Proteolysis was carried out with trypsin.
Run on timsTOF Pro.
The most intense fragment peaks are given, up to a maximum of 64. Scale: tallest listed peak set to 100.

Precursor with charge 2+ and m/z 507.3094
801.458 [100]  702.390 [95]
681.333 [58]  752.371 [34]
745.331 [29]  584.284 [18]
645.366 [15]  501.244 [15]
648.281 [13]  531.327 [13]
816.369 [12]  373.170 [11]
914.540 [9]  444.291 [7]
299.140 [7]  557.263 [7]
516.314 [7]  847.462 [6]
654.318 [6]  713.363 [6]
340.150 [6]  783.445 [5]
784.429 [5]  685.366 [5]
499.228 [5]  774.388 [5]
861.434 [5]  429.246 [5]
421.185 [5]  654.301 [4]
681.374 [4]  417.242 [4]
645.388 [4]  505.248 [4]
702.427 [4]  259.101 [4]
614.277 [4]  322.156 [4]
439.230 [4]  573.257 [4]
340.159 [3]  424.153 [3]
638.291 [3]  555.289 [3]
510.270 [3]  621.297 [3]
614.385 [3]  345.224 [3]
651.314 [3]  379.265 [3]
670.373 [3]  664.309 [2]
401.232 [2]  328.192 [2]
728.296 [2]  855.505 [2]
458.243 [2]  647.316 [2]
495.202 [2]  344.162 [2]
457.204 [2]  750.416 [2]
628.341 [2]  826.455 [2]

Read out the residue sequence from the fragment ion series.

Since the precursor at m/z 507.3094 has charge 2+, its neutral mass is 1012.604 Da.

y ladder as read from the C-terminus, with water plus a proton (19.018) as the base:
y? 345.224: +326.206 = a gap, left open
y? 444.291: +99.067 = V
y? 531.327: +87.036 = S
y? 645.366: +114.039 = N
y? 702.390: +57.024 = G
y? 801.458: +99.068 = V
y? 914.540: +113.082 = L/I
Gap between the last y ion and the whole peptide (MH+): 99.07 = V

That gives VLVGNSV<326.206>; these steps do not settle the rest. L = Leu or Ile.

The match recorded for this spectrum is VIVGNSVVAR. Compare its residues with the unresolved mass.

Gap 326.206 -> VAR (326.207)
Its calculated mass is 1012.603 Da, and the precursor gives 1012.604.

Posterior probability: 0.99
Peak labels: 345.224 is y3 | 444.291 is y4 | 531.327 is y5 | 645.366 is y6 | 702.390 is y7 | 801.458 is y8 | 401.232 is y8^2+ | 914.540 is y9 | 628.341 is y6-NH3 | 685.366 is y7-NH3 | 783.445 is y8-H2O | 784.429 is y8-NH3 | 259.101 is internal-GNS